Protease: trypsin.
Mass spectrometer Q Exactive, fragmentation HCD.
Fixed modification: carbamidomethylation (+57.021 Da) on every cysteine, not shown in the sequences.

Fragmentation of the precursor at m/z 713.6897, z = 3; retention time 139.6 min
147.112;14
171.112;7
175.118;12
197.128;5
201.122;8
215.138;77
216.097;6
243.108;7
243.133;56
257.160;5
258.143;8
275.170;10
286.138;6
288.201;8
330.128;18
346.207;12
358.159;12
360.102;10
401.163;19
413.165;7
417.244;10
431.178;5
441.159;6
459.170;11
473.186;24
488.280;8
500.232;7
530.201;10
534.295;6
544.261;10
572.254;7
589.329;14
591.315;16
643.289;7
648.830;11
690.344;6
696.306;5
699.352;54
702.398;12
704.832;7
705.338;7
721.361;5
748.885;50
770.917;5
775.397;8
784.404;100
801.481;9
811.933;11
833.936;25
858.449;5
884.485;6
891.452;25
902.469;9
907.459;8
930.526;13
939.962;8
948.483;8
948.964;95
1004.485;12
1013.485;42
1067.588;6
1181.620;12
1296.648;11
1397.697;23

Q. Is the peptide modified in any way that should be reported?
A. Yes. To report: deamidation on N9.

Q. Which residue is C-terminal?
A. The residue is lysine (K).

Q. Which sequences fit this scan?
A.
#1 IEDDVAVTN[+0.9840]GGHEVLTAAAQK | 0.99

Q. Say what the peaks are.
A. 147.112 = y1; 275.170 = y2; 346.207 = y3; 417.244 = y4; 488.280 = y5; 589.329 = y6; 801.481 = y8; 930.526 = y9; 1067.588 = y10; 534.295 = y10^2+; 1181.620 = y12; 591.315 = y12^2+; 1296.648 = y13; 648.830 = y13^2+; 1397.697 = y14; 699.352 = y14^2+; 748.885 = y15^2+; 784.404 = y16^2+; 833.936 = y17^2+; 891.452 = y18^2+; 948.964 = y19^2+; 1013.485 = y20^2+; 243.133 = b2; 358.159 = b3; 473.186 = b4; 572.254 = b5; 643.289 = b6; 257.160 = y2-H2O; 258.143 = y2-NH3; 690.344 = y14-H2O^2+; 775.397 = y16-H2O^2+; 939.962 = y19-H2O^2+; 1004.485 = y20-H2O^2+; 215.138 = a2; 544.261 = a5; 171.112 = VA internal; 201.122 = VT internal; 286.138 = DVA internal; 330.128 = DDV internal; 360.102 = EDD internal; 401.163 = DDVA internal; 459.170 = EDDV internal